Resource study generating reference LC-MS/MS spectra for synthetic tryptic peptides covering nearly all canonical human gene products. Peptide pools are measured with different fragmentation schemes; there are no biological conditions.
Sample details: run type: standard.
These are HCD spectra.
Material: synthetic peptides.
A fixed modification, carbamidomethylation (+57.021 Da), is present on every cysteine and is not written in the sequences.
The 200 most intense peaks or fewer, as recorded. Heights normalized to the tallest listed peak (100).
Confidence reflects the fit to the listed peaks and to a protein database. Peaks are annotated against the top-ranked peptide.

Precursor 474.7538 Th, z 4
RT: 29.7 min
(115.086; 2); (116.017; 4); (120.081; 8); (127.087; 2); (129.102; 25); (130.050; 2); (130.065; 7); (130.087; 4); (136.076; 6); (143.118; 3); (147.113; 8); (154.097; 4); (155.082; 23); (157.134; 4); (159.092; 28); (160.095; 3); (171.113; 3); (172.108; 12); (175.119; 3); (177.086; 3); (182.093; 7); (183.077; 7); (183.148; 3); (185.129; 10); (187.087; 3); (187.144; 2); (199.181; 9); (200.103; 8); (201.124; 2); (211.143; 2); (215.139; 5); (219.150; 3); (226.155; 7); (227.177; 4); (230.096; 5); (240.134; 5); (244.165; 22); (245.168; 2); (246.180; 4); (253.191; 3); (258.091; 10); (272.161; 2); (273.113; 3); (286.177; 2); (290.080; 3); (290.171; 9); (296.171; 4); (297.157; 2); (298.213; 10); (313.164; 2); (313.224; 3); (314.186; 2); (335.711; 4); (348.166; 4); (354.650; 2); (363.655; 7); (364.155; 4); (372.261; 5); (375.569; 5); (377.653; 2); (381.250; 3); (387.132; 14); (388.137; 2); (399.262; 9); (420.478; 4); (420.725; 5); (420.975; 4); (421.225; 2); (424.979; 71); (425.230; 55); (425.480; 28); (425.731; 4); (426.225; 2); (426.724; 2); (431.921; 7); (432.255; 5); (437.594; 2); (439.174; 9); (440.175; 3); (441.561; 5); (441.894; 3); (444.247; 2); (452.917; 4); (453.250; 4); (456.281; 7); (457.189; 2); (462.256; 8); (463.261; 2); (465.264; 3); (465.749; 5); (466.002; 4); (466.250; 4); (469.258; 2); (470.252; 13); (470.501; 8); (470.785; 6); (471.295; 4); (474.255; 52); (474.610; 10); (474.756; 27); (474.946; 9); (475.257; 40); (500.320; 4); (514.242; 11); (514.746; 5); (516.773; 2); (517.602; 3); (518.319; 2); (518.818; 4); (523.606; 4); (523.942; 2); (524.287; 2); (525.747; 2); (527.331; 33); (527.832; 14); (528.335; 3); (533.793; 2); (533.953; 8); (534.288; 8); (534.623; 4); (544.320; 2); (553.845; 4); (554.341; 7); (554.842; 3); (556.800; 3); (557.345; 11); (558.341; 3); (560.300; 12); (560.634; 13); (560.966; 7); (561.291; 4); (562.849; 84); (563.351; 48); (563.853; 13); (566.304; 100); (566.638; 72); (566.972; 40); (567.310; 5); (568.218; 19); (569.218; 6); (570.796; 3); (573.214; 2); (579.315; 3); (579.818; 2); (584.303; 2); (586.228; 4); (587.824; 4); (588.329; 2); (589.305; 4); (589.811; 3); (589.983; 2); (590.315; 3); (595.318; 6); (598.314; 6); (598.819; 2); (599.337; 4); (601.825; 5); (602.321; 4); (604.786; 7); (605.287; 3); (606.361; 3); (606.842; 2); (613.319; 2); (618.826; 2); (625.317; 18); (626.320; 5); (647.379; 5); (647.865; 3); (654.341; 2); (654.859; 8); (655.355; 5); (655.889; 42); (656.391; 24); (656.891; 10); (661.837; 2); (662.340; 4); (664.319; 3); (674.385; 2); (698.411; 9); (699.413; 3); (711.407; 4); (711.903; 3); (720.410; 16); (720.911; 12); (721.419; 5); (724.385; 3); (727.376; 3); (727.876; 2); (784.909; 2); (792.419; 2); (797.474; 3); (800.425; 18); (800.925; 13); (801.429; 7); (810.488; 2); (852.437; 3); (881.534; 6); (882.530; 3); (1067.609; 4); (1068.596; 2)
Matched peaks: y1 +K 147.11 | y2 +P 244.17 | y3 +K 372.26 | y4 +Q 500.32 | y5 +G 557.35 | y8^2 +RNI 470.79 | y9^2 +I 527.33 | y10^2 +A 562.85 | y10^3 375.57 | y11^2 +W 655.89 | y11^3 437.59 | y12^2 +E 720.41 | y13^2 +C 800.43 | y13^3 533.95 | y14^3 +P 566.30 | y14^4 424.98 | y15^3 +A 589.98 | b2 +QA 200.10 | b3 +P 297.16 | b4 +C 457.19 | b5 +E 586.23 | y1-H2O 129.10 | y1-NH3 130.09 | y2-H2O 226.16 | y9-NH3^2 518.82 | y10-NH3^2 554.34 | y11-NH3^2 647.38 | y12-H2O^2 711.41 | b2-H2O 182.09 | b2-NH3 183.08 | b4-H2O 439.17 | b5-H2O 568.22 | b10-H2O^2 604.79 | a2 172.11 | precursor-H2O^4 470.25 | precursor-NH3^4 470.50 | precursor^4 474.76 | int(IG-CO) 143.12 | int(AI-CO) 157.13 | int(IG) 171.11 | int(AI) 185.13 | int(PC-CO) 230.10 | int(PC) 258.09 | int(CE) 290.08 | int(PCE) 387.13 | int(PCEW) 573.21 | imm(W) 159.09 | imm(W)+i 160.10 | y2+i 245.17 | int(PCE)+i 388.14 | y14^4+i 425.23 | y14^4+2i 425.48 | y14^4+3i 425.73 | b4-H2O+i 440.18 | y9^2+i 527.83 | y9^2+2i 528.34 | y13^3+i 534.29 | y13^3+2i 534.62 | y10-NH3^2+i 554.84 | y10^2+i 563.35 | y10^2+2i 563.85 | y14^3+i 566.64 | y14^3+2i 566.97 | y14^3+3i 567.31 | b5-H2O+i 569.22 | y15^3+i 590.32 | b10-H2O^2+i 605.29 | y11^2+i 656.39 | y11^2+2i 656.89 | y12-H2O^2+i 711.90 | y12^2+i 720.91 | y13^2+i 800.93 | y13^2+2i 801.43
Possible peptides: {"QAPCEWAIRNIGQKPK": "99%"}
Modifications: only the fixed ones
Chemical formula: C83H134N26O23S
Precursor error: +1.3 ppm
Matched intensity: 64%
Precursor neutral mass: 1894.986 Da
Order not shown by the fragments: R9-I11